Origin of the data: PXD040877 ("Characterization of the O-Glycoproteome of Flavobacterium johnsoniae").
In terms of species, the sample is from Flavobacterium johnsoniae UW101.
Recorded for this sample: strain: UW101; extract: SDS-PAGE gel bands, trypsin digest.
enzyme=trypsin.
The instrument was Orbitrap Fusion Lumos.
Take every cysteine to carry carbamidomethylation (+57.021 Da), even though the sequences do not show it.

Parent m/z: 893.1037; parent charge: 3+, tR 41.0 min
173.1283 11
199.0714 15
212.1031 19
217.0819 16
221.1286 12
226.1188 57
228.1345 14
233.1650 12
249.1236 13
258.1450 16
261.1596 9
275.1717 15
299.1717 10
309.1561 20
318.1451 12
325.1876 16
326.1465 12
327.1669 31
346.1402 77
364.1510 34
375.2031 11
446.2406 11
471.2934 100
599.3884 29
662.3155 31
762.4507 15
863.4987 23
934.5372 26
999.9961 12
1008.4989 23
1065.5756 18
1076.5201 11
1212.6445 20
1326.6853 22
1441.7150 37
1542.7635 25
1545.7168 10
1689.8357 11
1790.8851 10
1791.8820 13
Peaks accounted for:
  275.1717 y2 +QK
  471.2934 y4 +PV
  599.3884 y5 +K
  762.4507 y6 +Y
  863.4987 y7 +T
  934.5372 y8 +A
  1065.5756 y9 +M
  1212.6445 y10 +F
  1326.6853 y11 +N
  1441.7150 y12 +N(deam)
  1542.7635 y13 +T
  1689.8357 y14 +F
  1790.8851 y15 +T
  1008.4989 y17 2+ +PQ
  217.0819 b2 +DT
  364.1510 b3 +F
  662.3155 b6 +LNA
  258.1450 y2-NH3
  199.0714 b2-H2O
  346.1402 b3-H2O
  221.1286 int TF-CO
  226.1188 int PQ
  228.1345 int LN
  233.1650 int FL-CO
  249.1236 int TF
  261.1596 int FL
  299.1717 int LNA
  309.1561 int PQT-H2O
  325.1876 int PVQ
  327.1669 int PQT
  375.2031 int FLN
  446.2406 int FLNA
  1791.8820 y15 isotope
Matches:
* DTFLNAPQTFTN(deam)NFMATYKPVQK, probable, 90%
* DTFLNAPQTFTNN(deam)FMATYKPVQK, unlikely, 10%
Modified residues: deamidation on N12 | Elemental formula: C122H181N29O37S | Precursor error: -0.0 ppm | Protein: Uncharacterized protein (Fjoh_0609, A5FMC3) | Protein positions: 133-155 | Taxon: Flavobacterium johnsoniae